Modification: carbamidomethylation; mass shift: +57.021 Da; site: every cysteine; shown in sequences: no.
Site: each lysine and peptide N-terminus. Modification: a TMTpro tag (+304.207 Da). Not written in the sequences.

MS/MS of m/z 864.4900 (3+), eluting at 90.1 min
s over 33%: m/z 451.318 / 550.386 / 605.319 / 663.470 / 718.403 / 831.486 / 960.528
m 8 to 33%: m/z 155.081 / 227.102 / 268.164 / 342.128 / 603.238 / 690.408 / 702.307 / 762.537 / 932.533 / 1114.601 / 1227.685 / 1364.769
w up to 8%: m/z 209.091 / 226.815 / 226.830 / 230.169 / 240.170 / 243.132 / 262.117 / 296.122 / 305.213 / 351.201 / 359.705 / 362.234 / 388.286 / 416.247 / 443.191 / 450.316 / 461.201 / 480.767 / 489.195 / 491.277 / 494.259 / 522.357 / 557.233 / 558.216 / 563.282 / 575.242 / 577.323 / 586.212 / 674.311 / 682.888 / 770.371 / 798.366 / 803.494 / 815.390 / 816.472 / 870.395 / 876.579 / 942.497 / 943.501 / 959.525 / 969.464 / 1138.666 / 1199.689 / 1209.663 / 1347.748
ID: GENILEPGLPES[Formyl]FNVLVK
P(correct): 85%
Calculated monoisotopic mass: 2590.4504 Da
Precursor error: -0.8 ppm
Bond coverage: 14 of 17
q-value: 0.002
Protein match: DNA-directed RNA polymerase subunit beta (rpoB, Q6MJ09)
Residues: 1348-1365
Taxon: Bdellovibrio bacteriovorus
Neutral mass: 2590.448 Da
Fragment matches:
  155.081 PG internal
  209.091 EP-H2O internal
  227.102 EP internal
  243.132 LE internal
  262.117 FN internal
  268.164 PGL internal
  305.213 cleaved tag
  342.128 PES[Formyl] internal
  362.234 b1
  451.318 y1
  489.195 PES[Formyl]F internal
  491.277 b2
  494.259 PGLPE internal
  550.386 y2
  577.323 a3
  603.238 PES[Formyl]FN internal
  605.319 b3
  663.470 y3
  682.888 y9++
  690.408 a4
  702.307 PES[Formyl]FNV internal
  718.403 b4
  762.537 y4
  803.494 a5
  816.472 y12++
  831.486 b5
  876.579 y5
  932.533 a6
  943.501 b6-NH3
  960.528 b6
  1114.601 b8
  1138.666 y7
  1199.689 a9
  1227.685 b9
  1347.748 y9-NH3
  1364.769 y9

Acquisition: Protein digestion was performed with trypsin. Run on Orbitrap Fusion Lumos.